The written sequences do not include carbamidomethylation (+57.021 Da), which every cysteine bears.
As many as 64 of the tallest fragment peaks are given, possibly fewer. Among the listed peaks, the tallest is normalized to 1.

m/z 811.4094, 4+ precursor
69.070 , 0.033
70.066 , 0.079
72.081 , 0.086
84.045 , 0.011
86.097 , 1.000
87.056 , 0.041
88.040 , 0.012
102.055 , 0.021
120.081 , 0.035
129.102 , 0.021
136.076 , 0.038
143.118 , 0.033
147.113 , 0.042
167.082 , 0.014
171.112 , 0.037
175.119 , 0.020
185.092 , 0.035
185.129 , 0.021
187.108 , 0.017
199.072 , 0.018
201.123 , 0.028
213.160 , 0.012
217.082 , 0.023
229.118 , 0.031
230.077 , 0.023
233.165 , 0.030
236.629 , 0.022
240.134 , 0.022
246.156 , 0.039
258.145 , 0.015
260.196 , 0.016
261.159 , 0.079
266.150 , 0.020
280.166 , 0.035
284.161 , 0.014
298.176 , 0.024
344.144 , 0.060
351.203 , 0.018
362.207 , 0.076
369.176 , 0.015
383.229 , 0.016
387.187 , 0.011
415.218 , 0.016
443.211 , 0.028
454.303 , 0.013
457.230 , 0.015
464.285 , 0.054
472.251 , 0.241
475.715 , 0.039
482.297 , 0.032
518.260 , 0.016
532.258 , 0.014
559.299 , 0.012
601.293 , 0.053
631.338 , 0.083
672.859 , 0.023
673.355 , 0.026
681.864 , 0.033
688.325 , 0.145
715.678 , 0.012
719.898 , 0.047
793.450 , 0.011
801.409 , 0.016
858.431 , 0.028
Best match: NDKLSYDNIPSVVFSHPTIGSIGLSEPEAR, 90%
Modified residues: none
Calculated monoisotopic mass: 3241.6255 Da
Intensity explained: 73%
Residues whose order the peaks leave open: N1-D2, K3-N8, P10-I22, P27-E28
Peak annotations:
175.119: y1
246.156: y2
472.251: y4
236.629: y4²⁺
601.293: y5
688.325: y6
801.409: y7
858.431: y8
230.077: b2
475.715: b8²⁺
532.258: b9²⁺
87.056: a1
143.118: internal-IG-CO
167.082: internal-PS-H2O
171.112: internal-IG
185.092: internal-PS
187.108: internal-SV
199.072: internal-SE-H2O
201.123: internal-LS
217.082: internal-SE
240.134: internal-IGS-H2O
258.145: internal-IGS
266.150: internal-PSV-H2O
280.166: internal-IPS-H2O
284.161: internal-PSV
298.176: internal-IPS
383.229: internal-PSVV
387.187: internal-GLSE
70.066: imm P
72.081: imm V
84.045: imm E-H2O
86.097: imm L/I
88.040: imm D
102.055: imm E
120.081: imm F
136.076: imm Y

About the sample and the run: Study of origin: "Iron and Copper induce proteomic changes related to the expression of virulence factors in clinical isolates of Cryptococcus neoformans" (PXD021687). organism=Cryptococcus neoformans VNI. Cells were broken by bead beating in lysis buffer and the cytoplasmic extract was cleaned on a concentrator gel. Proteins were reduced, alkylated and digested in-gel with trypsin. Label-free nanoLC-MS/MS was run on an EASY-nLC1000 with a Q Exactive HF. Conditions of this sample: strain: clinical isolate 2807 (VNI); material: cytoplasmic protein extract of yeast cells; medium: minimal medium. The proteins had been digested by trypsin. These spectra were measured on Q Exactive HF.